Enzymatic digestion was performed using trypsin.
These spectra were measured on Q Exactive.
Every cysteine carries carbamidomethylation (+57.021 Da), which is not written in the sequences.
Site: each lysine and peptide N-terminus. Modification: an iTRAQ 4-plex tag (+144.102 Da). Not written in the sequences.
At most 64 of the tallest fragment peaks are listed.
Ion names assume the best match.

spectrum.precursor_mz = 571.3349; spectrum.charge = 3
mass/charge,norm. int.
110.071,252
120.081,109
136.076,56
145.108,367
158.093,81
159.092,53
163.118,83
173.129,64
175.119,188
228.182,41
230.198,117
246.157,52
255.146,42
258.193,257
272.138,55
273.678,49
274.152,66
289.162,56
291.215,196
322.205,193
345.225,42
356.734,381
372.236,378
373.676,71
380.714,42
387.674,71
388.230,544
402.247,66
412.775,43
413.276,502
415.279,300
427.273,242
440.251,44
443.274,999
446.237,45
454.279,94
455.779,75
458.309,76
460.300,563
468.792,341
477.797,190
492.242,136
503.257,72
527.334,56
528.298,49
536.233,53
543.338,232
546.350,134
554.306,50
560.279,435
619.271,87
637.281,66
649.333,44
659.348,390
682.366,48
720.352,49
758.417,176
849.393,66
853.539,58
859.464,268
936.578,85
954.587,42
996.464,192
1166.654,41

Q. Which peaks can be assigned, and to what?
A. 175.119 y1+ +R | 289.162 y3+ +GG | 388.230 y4+ +V | 503.257 y5+ +D | 560.279 y6+ +G | 659.348 y7+ +V | 758.417 y8+ +V | 859.464 y9+ +T | 1166.654 y12+ +PPI | 274.152 b1+ +E | 546.350 b2+ +K | 273.678 b2++ | 322.205 b3++ +P | 853.539 b5+ +PI | 427.273 b5++ | 954.587 b6+ +T | 477.797 b6++ | 527.334 b7++ +V | 158.093 y1-NH3+ | 272.138 y3-NH3+ | 936.578 b6-H2O+ | 468.792 b6-H2O++ | 246.157 a1+ | 413.276 internal-ITVV | 145.108 intact tag

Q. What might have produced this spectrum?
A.
* EKPPITVVGDVGGR | almost certain, 99%

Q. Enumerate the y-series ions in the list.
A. y1, y3, y4, y5, y6, y7, y8, y9 and y12.

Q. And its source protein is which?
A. Phosphoribosyl pyrophosphate synthase-associated protein 1 (Prpsap1, Q9D0M1), residues 237 to 250 (shared; other genes: 1).